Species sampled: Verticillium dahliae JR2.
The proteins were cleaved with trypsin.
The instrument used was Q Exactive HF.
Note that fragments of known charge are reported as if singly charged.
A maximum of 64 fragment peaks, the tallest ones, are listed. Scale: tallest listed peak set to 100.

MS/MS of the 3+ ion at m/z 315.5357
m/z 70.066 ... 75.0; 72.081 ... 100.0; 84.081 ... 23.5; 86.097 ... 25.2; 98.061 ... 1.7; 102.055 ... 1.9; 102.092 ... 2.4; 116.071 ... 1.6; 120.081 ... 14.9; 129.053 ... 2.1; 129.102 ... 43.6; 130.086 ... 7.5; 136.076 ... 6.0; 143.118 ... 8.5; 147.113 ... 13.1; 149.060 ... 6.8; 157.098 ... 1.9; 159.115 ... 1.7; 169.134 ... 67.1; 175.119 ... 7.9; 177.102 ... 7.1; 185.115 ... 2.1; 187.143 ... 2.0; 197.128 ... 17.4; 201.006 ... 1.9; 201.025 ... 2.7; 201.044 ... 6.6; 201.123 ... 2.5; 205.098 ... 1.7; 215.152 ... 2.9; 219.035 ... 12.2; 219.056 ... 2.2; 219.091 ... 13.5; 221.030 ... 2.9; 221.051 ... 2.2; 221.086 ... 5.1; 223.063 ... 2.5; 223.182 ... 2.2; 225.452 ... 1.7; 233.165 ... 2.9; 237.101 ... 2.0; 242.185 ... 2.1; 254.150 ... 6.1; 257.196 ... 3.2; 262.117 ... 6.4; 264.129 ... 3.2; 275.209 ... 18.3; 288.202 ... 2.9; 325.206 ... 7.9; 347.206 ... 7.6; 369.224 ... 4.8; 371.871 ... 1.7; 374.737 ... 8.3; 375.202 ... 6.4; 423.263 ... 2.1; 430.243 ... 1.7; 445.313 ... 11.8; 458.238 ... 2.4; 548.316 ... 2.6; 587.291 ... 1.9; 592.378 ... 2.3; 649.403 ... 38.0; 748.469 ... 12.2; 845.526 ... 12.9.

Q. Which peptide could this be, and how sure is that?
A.
1) VPVGFGIKK	99%

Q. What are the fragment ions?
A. y_1 +K at 147.11, y_2 +K at 275.21, y_4 +GI at 445.31, y_5 +F at 592.38, y_6 +G at 649.40, y_6^2 at 325.21, y_7 +V at 748.47, y_7^2 at 374.74, y_8 +P at 845.53, y_8^2 at 423.26, b_2 +VP at 197.13, y_1-H2O at 129.10, y_1-NH3 at 130.09, y_2-H2O at 257.20, a_2 at 169.13, internal VG at 157.10, internal GF-CO at 177.10, internal GF at 205.10, internal IK at 242.19, internal PVG at 254.15, internal GFG at 262.12, internal GFGI at 375.20, internal PVGFG at 458.24, immonium P at 70.07, immonium V at 72.08, immonium K-NH3 at 84.08, immonium L/I at 86.10, immonium F at 120.08

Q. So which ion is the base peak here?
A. Peak m/z 72.081 -> immonium V: the immonium ion of valine.